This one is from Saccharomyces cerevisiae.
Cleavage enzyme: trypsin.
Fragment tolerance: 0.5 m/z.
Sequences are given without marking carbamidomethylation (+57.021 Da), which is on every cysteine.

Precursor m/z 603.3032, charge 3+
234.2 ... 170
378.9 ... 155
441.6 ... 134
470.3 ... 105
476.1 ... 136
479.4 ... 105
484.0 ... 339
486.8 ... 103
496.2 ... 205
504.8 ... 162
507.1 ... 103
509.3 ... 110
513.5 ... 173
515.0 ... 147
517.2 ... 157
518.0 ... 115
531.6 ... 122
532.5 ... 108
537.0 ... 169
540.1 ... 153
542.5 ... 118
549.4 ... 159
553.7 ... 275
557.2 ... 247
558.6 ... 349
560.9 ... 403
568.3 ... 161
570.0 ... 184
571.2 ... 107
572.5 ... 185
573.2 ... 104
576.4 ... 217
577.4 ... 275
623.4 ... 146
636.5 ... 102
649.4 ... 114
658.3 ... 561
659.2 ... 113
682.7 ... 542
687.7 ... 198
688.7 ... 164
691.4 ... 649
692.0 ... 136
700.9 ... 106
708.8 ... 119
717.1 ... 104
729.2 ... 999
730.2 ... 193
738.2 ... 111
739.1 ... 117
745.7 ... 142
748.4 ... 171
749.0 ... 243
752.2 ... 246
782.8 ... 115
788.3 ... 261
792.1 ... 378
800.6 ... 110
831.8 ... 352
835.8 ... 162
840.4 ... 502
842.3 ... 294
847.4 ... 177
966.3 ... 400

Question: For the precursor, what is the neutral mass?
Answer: Mass (neutral) 1806.888 Da, computed as (m/z − 1.00728) × 3.

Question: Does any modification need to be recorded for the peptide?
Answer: No reportable modification.

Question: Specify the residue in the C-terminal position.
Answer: Lysine, written K.

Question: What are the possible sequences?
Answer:
  KPSNPPSSGNLASHEASK (99%)

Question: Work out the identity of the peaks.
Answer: 234.2 is y2 | 484.0 is b10++ | 507.1 is y10++ or b5-NH3 | 560.9 is y17+++ | 658.3 is y6 | 659.2 is y6 13C | 687.7 is b14++ | 691.4 is y14++ | 729.2 is y7 | 730.2 is y7 13C | 748.4 is y15++ | 752.2 is b15++ | 792.1 is y16++ | 831.8 is b17++ | 840.4 is y17++ | 842.3 is y8 | 966.3 is b10

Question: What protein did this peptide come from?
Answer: Eisosome protein SEG2 (SEG2, P34250), residues 864 to 881.